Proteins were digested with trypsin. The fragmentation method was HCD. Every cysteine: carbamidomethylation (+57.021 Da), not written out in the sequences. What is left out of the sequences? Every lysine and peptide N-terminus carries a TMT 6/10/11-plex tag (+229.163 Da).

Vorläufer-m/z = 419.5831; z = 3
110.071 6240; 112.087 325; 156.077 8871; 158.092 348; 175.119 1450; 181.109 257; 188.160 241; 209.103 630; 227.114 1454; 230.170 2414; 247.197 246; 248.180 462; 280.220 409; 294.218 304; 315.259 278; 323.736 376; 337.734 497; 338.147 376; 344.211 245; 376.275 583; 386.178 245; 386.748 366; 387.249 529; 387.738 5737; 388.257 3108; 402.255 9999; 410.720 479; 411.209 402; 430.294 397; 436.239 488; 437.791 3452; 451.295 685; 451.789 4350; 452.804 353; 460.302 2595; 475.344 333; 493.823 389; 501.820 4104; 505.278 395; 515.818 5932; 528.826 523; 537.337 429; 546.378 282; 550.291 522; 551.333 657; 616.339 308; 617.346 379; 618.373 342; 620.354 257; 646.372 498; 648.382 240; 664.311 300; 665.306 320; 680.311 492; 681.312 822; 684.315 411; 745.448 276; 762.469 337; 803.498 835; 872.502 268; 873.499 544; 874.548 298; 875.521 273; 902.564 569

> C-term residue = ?
Histidine, H.

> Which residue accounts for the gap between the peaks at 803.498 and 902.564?
The difference is 99.066, which corresponds to valine (V), residue mass 99.068.

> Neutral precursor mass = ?
(m/z − 1.00728) × 3 = 1255.727 Da.

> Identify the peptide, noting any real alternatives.
KSEVQAH, very high, 98%

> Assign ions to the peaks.
110.071 H immonium; 156.077 y1; 209.103 y2-H2O; 227.114 y2; 230.170 whole tag; 294.218 b1 2+; 337.734 b2 2+; 338.147 y3-NH3; 402.255 b3 2+; 451.789 b4 2+; 515.818 b5 2+; 551.333 b6 2+; 803.498 b3; 902.564 b4

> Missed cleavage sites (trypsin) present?
Yes, 1; the enzyme did not cut after K1.

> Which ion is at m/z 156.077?
The signal at m/z 156.077 corresponds to y1, namely the last residue (H), charge 1+.

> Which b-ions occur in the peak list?
b1, b2, b3, b4, b5 and b6.